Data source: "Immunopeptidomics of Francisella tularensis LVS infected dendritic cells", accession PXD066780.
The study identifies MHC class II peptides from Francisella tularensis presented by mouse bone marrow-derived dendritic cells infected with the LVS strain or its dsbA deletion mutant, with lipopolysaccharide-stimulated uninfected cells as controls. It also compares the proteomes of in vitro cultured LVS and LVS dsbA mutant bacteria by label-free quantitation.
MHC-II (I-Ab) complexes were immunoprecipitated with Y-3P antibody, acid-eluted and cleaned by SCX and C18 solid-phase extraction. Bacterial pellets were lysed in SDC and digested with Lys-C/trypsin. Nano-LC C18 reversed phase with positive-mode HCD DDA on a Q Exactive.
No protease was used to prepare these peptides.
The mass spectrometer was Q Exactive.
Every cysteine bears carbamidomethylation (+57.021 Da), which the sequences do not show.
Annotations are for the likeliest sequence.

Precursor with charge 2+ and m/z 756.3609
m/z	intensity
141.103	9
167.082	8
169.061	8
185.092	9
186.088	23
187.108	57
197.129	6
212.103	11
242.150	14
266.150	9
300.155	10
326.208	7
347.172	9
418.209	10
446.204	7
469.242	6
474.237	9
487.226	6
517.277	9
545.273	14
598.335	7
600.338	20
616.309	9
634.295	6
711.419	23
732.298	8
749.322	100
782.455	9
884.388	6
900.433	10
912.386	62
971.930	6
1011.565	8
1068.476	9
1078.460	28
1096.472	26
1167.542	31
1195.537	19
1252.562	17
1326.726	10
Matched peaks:
167.082	PS-H2O internal
185.092	PS internal
186.088	GQ internal
187.108	SV internal
242.150	y(2)-H2O
300.155	y(3)-NH3
469.242	PSVGQ internal
487.226	b(4)
600.338	y(6)
634.295	b(5)
732.298	b(6)-NH3
749.322	b(6)
884.388	a(7)
912.386	b(7)
1068.476	a(9)
1078.460	b(9)-H2O
1096.472	b(9)
1167.542	a(10)
1195.537	b(10)
1252.562	b(11)
Peptide candidates:
- RSNEFDYPSVGQL, 99%
PTMs: none; Molecular formula: C66H98N18O23; Calculated monoisotopic mass: 1510.7052 Da; Precursor error: +1.3 ppm; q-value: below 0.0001; Source protein: Integrin beta-2 (Itgb2, P11835); Taxon: Mus musculus; Precursor neutral mass: 1510.707 Da; Stretches of unproven order: R1-E4, P8-S9, Q12-L13